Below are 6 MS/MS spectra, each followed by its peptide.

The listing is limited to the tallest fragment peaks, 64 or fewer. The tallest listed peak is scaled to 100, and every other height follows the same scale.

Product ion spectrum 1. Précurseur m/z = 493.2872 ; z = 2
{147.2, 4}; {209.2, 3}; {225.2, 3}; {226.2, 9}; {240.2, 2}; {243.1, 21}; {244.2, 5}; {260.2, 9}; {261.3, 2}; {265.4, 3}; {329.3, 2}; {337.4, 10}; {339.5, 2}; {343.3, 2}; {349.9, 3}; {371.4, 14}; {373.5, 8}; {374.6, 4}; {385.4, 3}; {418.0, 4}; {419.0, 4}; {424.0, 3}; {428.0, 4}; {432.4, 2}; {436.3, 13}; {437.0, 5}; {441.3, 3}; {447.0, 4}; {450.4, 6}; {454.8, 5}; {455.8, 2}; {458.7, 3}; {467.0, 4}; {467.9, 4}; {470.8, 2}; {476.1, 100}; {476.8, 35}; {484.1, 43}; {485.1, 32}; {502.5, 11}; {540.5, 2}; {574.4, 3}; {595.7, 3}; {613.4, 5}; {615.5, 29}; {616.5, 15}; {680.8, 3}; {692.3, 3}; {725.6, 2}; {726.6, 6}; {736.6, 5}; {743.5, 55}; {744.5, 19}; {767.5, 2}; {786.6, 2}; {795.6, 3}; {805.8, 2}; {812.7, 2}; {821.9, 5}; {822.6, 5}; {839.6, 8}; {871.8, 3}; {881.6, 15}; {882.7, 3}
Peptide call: NQQIEIIK (confident, 99%)
Interpreted peaks: 147.2 = y1 | 225.2 = b2-18 | 226.2 = b2-17 | 243.1 = b2 | 260.2 = y2 | 343.3 = a3 | 371.4 = b3 | 373.5 = y3 | 436.3 = y7^2 | 484.1 = precursor-18^2 | 502.5 = y4 | 613.4 = b5 | 615.5 = y5 | 616.5 = y5 13C | 725.6 = y6-18 | 743.5 = y6 | 744.5 = y6 13C | 839.6 = b7

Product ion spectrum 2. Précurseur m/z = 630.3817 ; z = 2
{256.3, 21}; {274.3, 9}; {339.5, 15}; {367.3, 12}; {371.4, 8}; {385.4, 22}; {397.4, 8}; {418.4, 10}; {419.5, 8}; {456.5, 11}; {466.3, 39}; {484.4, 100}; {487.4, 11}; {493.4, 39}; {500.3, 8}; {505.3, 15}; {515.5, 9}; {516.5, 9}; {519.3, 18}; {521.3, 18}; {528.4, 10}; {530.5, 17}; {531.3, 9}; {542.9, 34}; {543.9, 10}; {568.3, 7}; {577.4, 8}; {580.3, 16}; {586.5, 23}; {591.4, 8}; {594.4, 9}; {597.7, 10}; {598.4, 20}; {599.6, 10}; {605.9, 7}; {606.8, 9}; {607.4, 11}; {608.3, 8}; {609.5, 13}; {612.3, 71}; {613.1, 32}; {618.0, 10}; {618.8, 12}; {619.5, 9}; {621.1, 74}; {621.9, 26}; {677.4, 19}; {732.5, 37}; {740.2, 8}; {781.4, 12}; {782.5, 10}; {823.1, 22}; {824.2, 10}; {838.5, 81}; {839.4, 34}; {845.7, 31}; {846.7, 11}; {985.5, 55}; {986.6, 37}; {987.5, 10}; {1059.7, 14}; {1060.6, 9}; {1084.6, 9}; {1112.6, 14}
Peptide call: VTTILVQSGTLK (fairly confident, 90%)
Interpreted peaks: 274.3 = a3 | 397.4 = b4-18 | 418.4 = y4 | 487.4 = y5-18 | 500.3 = a5 | 505.3 = y5 | 528.4 = b5 | 530.5 = y10^2 | 609.5 = b6-18 | 621.1 = precursor-18^2 | 732.5 = y7 | 845.7 = y8 | 846.7 = y8 13C | 1059.7 = y10 | 1060.6 = y10 13C

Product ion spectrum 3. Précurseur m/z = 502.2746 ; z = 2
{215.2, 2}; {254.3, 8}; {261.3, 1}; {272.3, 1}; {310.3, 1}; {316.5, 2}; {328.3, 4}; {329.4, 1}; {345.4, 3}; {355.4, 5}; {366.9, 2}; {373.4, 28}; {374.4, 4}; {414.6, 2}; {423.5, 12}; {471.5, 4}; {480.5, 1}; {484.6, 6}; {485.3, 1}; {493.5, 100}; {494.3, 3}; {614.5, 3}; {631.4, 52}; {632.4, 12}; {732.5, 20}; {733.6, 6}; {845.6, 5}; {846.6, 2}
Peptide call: GTLTPTTANK (fairly confident, 90%)
Interpreted peaks: 254.3 = b3-18 | 261.3 = y2 | 272.3 = b3 | 316.5 = y6^2 | 345.4 = a4 | 355.4 = b4-18 | 373.4 = b4 | 374.4 = b4 13C | 423.5 = y8^2 | 493.5 = precursor-18^2 | 614.5 = y6-17 | 631.4 = y6 | 632.4 = y6 13C | 732.5 = y7 | 733.6 = y7 13C | 845.6 = y8 | 846.6 = y8 13C

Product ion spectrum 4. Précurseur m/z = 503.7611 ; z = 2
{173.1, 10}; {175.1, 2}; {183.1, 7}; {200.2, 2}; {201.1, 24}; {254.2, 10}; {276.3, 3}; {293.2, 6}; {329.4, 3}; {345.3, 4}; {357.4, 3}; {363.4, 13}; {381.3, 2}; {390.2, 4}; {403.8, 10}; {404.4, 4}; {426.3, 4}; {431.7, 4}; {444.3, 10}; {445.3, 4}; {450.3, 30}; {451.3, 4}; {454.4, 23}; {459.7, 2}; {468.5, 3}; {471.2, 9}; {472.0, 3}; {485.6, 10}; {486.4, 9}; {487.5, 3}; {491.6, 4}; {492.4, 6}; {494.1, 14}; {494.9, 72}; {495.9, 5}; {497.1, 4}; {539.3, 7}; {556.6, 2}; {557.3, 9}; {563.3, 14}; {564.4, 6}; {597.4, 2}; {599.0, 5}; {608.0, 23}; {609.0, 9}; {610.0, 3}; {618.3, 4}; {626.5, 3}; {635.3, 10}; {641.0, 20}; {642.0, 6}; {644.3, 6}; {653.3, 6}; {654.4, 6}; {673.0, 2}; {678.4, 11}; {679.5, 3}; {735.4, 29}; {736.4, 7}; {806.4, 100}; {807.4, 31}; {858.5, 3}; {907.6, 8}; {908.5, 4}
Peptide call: VTAGDLSSTR (confident, 99%)
Interpreted peaks: 173.1 = a2 | 175.1 = y1 | 183.1 = b2-18 | 201.1 = b2 | 254.2 = b3-18 | 276.3 = y2 | 329.4 = b4 | 345.3 = y3-18 | 363.4 = y3 | 403.8 = y8^2 | 426.3 = b5-18 | 444.3 = b5 | 450.3 = y4 | 451.3 = y4 13C | 454.4 = y9^2 | 494.9 = precursor-18^2 | 539.3 = b6-18 | 557.3 = b6 | 563.3 = y5 | 564.4 = y5 13C | 644.3 = b7 | 678.4 = y6 | 679.5 = y6 13C | 735.4 = y7 | 736.4 = y7 13C | 806.4 = y8 | 807.4 = y8 13C | 907.6 = y9 | 908.5 = y9 13C

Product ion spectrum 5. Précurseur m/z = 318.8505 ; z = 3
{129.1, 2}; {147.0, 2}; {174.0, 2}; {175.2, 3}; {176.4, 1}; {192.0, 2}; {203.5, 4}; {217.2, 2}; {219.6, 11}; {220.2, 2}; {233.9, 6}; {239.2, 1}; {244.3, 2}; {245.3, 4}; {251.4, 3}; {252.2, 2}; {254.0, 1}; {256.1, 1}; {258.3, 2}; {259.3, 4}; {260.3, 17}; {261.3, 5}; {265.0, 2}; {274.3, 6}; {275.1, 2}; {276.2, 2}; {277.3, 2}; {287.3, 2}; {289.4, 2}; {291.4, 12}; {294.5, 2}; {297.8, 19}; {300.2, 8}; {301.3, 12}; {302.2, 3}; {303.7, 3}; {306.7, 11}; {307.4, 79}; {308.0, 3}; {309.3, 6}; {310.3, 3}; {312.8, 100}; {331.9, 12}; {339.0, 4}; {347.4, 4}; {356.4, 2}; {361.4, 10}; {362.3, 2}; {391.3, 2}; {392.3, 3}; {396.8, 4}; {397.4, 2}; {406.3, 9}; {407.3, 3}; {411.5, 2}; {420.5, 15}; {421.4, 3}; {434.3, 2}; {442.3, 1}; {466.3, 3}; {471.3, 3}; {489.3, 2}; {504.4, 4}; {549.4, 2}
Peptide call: NHTLQTLK (fairly confident, 95%)
Interpreted peaks: 260.3 = y2 | 297.8 = b5^2 | 312.8 = precursor-18^3 | 361.4 = y3 | 362.3 = y3 13C | 420.5 = y7^2 | 466.3 = b4 | 489.3 = y4

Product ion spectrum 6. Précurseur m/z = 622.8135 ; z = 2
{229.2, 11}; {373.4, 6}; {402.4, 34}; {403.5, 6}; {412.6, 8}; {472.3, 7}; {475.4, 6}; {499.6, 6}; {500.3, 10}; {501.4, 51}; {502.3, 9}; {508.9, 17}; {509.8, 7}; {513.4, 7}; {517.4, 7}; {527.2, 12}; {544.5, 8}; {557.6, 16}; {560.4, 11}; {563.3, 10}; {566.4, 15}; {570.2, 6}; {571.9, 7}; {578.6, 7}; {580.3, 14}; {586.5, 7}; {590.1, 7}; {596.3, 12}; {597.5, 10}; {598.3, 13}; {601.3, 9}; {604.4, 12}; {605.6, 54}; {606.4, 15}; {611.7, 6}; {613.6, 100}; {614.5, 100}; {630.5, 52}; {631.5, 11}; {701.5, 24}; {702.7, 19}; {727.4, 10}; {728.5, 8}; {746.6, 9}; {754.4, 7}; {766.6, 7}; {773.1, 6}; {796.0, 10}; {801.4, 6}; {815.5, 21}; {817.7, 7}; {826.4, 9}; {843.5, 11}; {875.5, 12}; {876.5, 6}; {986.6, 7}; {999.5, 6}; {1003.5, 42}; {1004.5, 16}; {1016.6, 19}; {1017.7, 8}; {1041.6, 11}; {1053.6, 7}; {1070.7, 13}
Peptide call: IDSNNAEVNIR (confident, 99%)
Interpreted peaks: 229.2 = b2 | 402.4 = y3 | 403.5 = y3 13C | 501.4 = y4 | 502.3 = y4 13C | 508.9 = y9^2 | 566.4 = y10^2 | 598.3 = b6-17 | 613.6 = precursor-18^2 | 630.5 = y5 | 631.5 = y5 13C | 701.5 = y6 | 727.4 = b7-17 | 815.5 = y7 | 826.4 = b8-17 | 843.5 = b8 | 999.5 = y9-17 | 1016.6 = y9 | 1017.7 = y9 13C | 1053.6 = b10-17 | 1070.7 = b10

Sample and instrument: Species listed for the study: Bathymodiolus thermophilus and Bathymodiolus azoricus. Experimental condition: material: gill tissue. Digestion was done with trypsin. The fragment scans are low resolution (about ±0.5 m/z).